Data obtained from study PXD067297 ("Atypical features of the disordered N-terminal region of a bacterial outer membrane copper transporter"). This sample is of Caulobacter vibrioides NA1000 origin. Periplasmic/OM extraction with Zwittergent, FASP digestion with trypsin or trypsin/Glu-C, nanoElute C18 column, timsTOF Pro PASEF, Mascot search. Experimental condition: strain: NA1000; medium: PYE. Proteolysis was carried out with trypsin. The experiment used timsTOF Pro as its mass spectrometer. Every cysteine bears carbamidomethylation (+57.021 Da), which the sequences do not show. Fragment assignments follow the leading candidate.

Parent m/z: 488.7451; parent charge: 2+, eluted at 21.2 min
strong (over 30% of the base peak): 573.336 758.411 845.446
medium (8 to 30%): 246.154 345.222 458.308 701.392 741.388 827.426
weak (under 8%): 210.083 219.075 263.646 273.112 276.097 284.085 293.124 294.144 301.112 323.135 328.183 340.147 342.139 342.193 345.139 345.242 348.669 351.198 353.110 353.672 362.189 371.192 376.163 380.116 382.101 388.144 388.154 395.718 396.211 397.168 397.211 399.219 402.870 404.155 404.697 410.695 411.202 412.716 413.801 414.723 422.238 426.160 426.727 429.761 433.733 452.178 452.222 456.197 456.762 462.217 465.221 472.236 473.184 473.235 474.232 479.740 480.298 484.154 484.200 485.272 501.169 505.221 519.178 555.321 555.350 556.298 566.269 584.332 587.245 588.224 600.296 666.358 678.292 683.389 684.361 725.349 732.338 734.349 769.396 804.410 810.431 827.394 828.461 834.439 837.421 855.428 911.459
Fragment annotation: [(246.154, "y2 +AR"), (345.222, "y3 +V"), (458.308, "y4 +L"), (573.336, "y5 +D"), (701.392, "y6 +Q"), (351.198, "y6++"), (758.411, "y7 +G"), (845.446, "y8 +S"), (219.075, "b2 +MS"), (276.097, "b3 +G"), (404.155, "b4 +Q"), (519.178, "b5 +D"), (555.321, "y5-H2O"), (556.298, "y5-NH3"), (683.389, "y6-H2O"), (684.361, "y6-NH3"), (342.193, "y6-H2O++"), (741.388, "y7-NH3"), (371.192, "y7-NH3++"), (827.426, "y8-H2O"), (501.169, "b5-H2O"), (376.163, "a4"), (479.740, "precursor-H2O++"), (301.112, "internal-GQD"), (328.183, "internal-DLV"), (388.144, "internal-SGQD"), (399.219, "internal-DLVA")]
Potential peptides:
1) MSGQDLVAR: firm
Molecular formula: C39H69N13O14S | Calculated mass: 975.4808 Da | Error: -5.2 ppm | Explained intensity: 79% | Bonds covered: 7 of 8 | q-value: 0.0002 | From protein: Two-component response regulator FixJ (fixJ, A0A0H3C6K9) | Position in protein: 61-69 | Organism: Caulobacter vibrioides | Observed mass: 975.476 Da | Cleavage: one end was not made by the enzyme